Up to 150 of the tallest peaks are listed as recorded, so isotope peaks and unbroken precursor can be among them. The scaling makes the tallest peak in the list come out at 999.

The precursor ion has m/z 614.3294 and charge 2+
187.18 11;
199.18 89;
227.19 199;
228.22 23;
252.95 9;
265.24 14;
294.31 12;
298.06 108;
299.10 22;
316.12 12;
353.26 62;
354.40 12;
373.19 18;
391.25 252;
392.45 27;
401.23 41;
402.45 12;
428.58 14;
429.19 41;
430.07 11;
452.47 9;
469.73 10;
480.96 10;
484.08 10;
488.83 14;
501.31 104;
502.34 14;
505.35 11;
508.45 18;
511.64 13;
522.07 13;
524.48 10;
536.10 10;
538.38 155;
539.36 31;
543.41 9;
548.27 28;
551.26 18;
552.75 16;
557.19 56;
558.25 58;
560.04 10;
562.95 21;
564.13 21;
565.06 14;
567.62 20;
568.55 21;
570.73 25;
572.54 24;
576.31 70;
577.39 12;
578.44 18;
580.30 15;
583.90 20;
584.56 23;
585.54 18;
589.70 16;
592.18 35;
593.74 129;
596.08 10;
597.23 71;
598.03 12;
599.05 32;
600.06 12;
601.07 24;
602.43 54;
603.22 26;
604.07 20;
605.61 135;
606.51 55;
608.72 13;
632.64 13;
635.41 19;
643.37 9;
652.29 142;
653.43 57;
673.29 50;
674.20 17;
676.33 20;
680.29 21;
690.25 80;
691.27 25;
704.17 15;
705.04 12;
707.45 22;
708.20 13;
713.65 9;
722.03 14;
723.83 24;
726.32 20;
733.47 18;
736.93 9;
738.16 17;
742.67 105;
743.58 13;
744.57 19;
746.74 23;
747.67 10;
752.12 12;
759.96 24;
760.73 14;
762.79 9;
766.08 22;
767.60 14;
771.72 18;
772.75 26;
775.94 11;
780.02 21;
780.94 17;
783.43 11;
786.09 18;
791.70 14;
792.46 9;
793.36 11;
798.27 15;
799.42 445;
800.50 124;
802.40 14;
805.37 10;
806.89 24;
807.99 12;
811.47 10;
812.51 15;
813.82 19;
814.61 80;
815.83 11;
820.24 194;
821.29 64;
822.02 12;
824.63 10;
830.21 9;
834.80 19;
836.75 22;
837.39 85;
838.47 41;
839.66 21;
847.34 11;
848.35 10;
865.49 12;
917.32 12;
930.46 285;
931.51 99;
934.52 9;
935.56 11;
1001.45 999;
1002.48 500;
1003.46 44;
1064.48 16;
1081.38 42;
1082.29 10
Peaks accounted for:
m/z 1001.45: y8
m/z 1002.48: y8 isotope
m/z 799.42: y6
m/z 930.46: y7
m/z 391.25: y3
m/z 227.19: b2
m/z 538.38: y4
m/z 652.29: y5
m/z 605.61: parent-H2O++
m/z 800.50: y6 isotope
m/z 298.06: b3
m/z 501.31: y8++
m/z 931.51: y7 isotope
m/z 199.18: a2
m/z 837.39: b7
m/z 690.25: b6
m/z 576.31: b5
m/z 653.43: y5 isotope
m/z 673.29: b6-NH3
m/z 429.19: b4
m/z 838.47: b7 isotope
m/z 401.23: a4
m/z 539.36: y4 isotope
m/z 548.27: a5
m/z 392.45: y3 isotope
m/z 691.27: b6 isotope
m/z 674.20: b6-NH3 isotope
m/z 577.39: b5 isotope
m/z 430.07: b4 isotope
Putative peptide: LLAMFNFPFK
Match confidence: very likely, 90%
Competing matches: -
PTMs: none
Chemical formula: C62H90N12O12S
Theoretical neutral mass: 1226.6522 Da
Matched intensity: 61%
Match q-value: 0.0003
Observed mass: 1226.644 Da

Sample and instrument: Species in the dataset: Bathymodiolus thermophilus and Bathymodiolus azoricus. The sample: material: gill tissue. The digestion used trypsin. Fragment tolerance: 0.5 m/z.